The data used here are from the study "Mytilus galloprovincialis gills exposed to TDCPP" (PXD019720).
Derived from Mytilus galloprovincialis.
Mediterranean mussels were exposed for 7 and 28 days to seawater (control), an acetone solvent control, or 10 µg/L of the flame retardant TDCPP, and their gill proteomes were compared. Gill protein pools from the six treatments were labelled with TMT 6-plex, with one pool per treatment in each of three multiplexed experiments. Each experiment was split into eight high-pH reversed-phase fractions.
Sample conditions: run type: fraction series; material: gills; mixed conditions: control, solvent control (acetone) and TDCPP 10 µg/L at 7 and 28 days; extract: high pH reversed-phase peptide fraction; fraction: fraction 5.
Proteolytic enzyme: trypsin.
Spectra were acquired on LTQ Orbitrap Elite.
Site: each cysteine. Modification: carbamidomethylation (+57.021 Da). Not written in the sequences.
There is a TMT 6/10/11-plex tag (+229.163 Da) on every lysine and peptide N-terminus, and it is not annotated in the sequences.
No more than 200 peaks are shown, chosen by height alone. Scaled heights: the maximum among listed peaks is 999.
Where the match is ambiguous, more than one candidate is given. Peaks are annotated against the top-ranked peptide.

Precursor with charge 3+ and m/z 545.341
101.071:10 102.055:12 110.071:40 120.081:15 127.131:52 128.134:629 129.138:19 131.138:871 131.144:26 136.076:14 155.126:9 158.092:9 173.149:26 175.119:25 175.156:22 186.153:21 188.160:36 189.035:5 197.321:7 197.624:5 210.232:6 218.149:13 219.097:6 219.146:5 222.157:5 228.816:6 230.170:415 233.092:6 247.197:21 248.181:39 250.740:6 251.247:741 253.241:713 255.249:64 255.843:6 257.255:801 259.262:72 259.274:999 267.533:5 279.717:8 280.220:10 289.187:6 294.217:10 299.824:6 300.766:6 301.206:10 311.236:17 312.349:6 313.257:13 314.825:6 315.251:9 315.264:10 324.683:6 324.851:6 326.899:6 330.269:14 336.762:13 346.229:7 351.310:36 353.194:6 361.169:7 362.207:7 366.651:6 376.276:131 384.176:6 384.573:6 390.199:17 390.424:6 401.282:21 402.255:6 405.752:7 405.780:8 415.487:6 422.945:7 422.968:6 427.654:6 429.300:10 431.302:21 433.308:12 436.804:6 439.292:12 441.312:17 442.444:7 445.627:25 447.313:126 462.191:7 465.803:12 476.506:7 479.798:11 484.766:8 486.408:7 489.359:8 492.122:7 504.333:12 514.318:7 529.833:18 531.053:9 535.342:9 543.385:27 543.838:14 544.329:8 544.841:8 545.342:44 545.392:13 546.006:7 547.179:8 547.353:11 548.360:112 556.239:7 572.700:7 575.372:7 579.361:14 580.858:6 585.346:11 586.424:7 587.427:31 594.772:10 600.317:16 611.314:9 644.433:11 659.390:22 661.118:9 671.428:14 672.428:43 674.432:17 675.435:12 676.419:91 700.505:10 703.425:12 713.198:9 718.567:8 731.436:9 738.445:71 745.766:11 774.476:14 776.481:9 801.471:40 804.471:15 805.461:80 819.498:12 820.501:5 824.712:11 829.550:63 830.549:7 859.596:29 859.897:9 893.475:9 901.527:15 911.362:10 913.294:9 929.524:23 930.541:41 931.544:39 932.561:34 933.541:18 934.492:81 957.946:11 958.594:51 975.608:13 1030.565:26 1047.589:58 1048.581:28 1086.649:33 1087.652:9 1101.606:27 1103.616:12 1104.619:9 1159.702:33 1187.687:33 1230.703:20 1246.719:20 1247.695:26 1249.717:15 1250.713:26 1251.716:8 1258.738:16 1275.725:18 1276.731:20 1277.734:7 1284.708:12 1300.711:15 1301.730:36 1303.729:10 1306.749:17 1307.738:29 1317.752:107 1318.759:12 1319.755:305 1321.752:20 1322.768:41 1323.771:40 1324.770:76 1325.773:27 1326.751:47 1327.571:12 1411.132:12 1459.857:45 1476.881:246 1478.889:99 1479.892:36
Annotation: y1 +K = 376.276, y2 +A = 447.313, y3 +T = 548.360, y4 +Q = 676.419, y5 +E = 805.461, y6 +E = 934.492, y7 +L = 1047.589, b1 +K = 587.427, b1²⁺ = 294.217, b2 +L = 700.505, b3 +E = 829.550, b4 +E = 958.594, b4²⁺ = 479.798, b5 +Q = 1086.649, b6 +T = 1187.687, b7 +A = 1258.738, y2-H2O = 429.300, y4-NH3 = 659.390, y7-NH3 = 1030.565, b6-H2O²⁺ = 585.346, a6 = 1159.702, precursor³⁺ = 545.342, imm Q = 101.071, imm E = 102.055, whole tag = 230.170, tag reporter = 127.131, tag reporter = 128.134, tag reporter = 129.138, tag reporter = 131.138, tag reporter = 131.144, b3 13C = 830.549, b5 13C = 1087.652
Putative peptide: KLEEQTAK
Probability: 0.90
Modifications: only the fixed ones
Calculated monoisotopic mass: 1633.0019 Da
Intensity explained: 32%
Backbone bonds with an ion: 7 of 7
Protein match: Eukaryotic translation initiation factor 3 subunit A (MGAL_10B047468, A0A8B6EYI6)
Location: 846-853
Protein's organism: Mytilus galloprovincialis
Precursor neutral mass: 1633.001 Da
Stretches of unproven order: none